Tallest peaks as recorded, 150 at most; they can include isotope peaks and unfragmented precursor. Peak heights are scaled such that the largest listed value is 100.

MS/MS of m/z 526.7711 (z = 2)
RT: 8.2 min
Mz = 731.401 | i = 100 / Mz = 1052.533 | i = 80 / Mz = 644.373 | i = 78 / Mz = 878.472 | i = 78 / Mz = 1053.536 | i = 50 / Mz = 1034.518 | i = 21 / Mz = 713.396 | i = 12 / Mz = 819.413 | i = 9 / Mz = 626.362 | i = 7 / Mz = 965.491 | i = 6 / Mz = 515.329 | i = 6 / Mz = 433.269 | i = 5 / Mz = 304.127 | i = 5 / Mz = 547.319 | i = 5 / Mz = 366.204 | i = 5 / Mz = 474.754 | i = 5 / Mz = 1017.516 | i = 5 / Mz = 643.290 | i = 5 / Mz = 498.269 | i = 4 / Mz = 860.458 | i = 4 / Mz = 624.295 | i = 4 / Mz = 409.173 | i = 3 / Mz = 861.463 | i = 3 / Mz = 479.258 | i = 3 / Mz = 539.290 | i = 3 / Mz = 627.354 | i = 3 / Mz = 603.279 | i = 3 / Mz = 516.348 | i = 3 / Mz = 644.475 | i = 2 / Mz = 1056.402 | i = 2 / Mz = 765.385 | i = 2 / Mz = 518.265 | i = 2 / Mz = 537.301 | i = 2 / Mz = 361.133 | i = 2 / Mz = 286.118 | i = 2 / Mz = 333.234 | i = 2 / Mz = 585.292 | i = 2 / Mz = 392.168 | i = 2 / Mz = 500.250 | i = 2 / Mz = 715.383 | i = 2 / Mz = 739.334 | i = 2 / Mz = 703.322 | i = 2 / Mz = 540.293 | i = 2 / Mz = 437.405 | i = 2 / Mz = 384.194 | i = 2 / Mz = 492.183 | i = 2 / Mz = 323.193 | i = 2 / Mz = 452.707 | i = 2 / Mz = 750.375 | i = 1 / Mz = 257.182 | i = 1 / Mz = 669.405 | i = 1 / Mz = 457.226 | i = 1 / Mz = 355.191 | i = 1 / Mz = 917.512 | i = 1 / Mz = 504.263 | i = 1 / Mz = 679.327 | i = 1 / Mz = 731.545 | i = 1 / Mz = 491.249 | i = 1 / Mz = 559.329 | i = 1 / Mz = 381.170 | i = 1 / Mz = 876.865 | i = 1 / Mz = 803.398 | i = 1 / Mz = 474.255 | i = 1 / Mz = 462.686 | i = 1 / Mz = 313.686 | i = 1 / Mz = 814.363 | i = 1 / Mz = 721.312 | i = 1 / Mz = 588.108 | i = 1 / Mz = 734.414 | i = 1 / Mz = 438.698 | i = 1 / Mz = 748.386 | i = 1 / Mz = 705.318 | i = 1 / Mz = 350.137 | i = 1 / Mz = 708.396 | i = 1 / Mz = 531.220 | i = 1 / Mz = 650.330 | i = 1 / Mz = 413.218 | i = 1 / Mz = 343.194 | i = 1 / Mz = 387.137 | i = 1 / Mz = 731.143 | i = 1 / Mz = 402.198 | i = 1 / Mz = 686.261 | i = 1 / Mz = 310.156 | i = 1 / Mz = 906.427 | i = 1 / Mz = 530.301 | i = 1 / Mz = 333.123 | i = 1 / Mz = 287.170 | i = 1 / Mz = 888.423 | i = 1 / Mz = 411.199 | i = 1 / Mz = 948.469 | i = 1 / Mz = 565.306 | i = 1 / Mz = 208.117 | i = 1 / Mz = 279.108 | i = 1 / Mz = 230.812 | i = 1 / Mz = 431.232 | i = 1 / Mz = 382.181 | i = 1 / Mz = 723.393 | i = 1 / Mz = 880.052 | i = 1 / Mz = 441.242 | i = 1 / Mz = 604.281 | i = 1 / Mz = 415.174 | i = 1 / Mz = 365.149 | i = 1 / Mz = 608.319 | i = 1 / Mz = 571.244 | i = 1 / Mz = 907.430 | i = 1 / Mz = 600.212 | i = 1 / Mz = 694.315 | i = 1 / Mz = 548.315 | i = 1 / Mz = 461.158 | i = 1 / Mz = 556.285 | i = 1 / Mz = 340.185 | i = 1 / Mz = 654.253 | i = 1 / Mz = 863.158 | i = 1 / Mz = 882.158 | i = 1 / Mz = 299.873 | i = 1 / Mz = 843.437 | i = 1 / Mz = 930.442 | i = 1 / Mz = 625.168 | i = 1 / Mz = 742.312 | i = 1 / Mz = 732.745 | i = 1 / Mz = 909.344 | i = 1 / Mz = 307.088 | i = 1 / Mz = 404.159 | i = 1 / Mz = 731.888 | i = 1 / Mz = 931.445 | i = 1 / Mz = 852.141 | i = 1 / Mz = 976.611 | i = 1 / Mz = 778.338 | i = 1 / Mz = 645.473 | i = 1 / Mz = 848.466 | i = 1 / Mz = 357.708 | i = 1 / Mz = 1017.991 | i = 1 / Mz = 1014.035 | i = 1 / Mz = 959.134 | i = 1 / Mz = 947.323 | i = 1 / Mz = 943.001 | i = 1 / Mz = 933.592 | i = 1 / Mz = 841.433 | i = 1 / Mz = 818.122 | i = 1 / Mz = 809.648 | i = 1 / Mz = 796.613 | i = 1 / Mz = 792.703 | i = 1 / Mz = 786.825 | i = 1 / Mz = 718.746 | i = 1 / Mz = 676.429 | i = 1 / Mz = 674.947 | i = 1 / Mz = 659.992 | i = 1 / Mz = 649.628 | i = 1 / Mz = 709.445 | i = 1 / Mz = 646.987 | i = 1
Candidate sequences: {"SSFSPNTGKK": "99%"}
Mass error: -2.1 ppm
Intensity explained: 73%
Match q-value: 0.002
Precursor neutral mass: 1051.528 Da
Residues the ladder does not order: none
Peak identities: 287.170 int TGK; 304.127 b3-H2O; 313.686 y6-H2O^2; 366.204 y7^2; 409.173 b4; 431.232 y8-NH3^2; 433.269 y4; 474.255 y9-H2O^2; 518.265 parent-NH3^2; 530.301 y5-NH3; 547.319 y5; 626.362 y6-H2O; 627.354 y6-NH3; 644.373 y6; 713.396 y7-H2O; 721.312 b7; 731.401 y7; 778.338 b8; 860.458 y8-H2O; 861.463 y8-H2O M+1; 878.472 y8; 888.423 b9-H2O; 906.427 b9; 907.430 b9 M+1; 948.469 y9-NH3; 965.491 y9; 1052.533 parent; 1053.536 parent M+1

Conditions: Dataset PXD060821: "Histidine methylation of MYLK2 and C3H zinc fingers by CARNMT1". The study's record names Caenorhabditis elegans and Homo sapiens. Acetone-precipitated or gel-excised proteins, reduced/alkylated, trypsin or Lys-C digested, ZipTip C18 cleanup; nanoElute C18 Aurora column, 30 min gradient, timsTOF Pro DDA top 10. The peptides come from proteins digested with trypsin. Spectrometer: timsTOF Pro.